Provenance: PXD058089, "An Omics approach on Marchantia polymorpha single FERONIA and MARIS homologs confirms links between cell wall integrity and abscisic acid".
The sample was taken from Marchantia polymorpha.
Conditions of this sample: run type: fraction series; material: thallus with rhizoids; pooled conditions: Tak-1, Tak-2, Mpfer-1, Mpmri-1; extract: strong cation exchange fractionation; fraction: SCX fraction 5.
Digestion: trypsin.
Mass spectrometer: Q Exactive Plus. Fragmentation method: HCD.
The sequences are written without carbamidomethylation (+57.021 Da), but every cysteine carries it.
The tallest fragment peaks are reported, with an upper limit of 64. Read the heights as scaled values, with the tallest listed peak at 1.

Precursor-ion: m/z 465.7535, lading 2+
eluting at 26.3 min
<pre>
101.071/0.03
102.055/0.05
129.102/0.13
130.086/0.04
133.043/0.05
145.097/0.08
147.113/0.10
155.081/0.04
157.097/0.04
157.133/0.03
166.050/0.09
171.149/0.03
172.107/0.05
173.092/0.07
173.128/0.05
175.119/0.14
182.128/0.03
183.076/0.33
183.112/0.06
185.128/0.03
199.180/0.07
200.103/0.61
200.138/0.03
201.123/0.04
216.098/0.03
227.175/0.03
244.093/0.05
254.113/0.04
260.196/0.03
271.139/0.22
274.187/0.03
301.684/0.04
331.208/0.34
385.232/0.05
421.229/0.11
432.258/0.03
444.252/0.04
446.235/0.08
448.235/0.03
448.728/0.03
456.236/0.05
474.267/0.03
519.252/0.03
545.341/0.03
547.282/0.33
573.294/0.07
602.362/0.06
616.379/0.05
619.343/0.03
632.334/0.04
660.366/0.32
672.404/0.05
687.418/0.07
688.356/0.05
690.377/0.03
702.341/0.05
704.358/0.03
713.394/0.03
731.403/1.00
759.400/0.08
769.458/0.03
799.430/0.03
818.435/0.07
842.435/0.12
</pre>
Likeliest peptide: AQALTDGVR, 0.99
PTMs: none; Molecular formula: C38H67N13O14; Mass error: -0.6 ppm; Bonds covered: 7 of 8; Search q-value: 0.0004; Precursor neutral mass: 929.492 Da
Ion assignments:
* 101.071 = imm Q
* 129.102 = int. GV-CO
* 157.097 = int. GV
* 157.133 = int. AL-CO
* 172.107 = a2+
* 175.119 = y1+
* 183.076 = b2-NH3+
* 185.128 = int. AL
* 200.103 = b2+
* 254.113 = b3-NH3+
* 271.139 = b3+
* 274.187 = y2+
* 331.208 = y3+
* 421.229 = y8-H2O++
* 446.235 = y4+
* 547.282 = y5+
* 660.366 = y6+
* 713.394 = y7-H2O+
* 731.403 = y7+
* 842.435 = y8-NH3+